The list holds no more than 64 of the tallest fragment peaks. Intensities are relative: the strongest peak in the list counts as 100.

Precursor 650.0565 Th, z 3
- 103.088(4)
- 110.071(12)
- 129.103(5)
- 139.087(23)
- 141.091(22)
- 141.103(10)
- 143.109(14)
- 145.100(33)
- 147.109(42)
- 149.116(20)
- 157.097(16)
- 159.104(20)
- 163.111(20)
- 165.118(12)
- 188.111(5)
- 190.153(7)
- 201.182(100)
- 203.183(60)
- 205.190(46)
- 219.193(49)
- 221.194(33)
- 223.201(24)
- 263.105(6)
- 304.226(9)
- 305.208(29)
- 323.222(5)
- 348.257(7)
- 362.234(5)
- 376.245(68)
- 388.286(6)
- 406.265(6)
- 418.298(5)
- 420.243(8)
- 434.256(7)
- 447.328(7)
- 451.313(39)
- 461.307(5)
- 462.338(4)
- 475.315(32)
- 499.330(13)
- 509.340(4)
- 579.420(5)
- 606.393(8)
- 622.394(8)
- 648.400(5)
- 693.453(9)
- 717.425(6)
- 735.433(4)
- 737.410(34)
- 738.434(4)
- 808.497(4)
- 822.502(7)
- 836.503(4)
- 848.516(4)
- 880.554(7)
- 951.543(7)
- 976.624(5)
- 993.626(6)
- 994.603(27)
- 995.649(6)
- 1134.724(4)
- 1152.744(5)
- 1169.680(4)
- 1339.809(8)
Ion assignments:
ion	m/z
y1	451.313
y3++	499.330
b1	376.245
b2	475.315
b3	622.394
b4	737.410
a1	348.257
a2	447.328
cleaved tag	305.208
Proposed sequence: (itraq8)-AVFDVDNK(itraq8)K(itraq8)
Confidence: 98%
Mods: an iTRAQ 8-plex tag on the N-terminus, an iTRAQ 8-plex tag on K8 and an iTRAQ 8-plex tag on K9
Precursor mass error: -4.1 ppm
Share of listed intensity explained: 23%

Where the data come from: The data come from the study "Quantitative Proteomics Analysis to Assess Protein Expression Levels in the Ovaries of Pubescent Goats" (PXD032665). The sample was prepared from Capra hircus. Conditions of this sample: strain: Anhui white goat; material: ovary; itraq mix: prepubertal and pubertal ovaries. Digestion: trypsin. Data were collected on Q Exactive HF.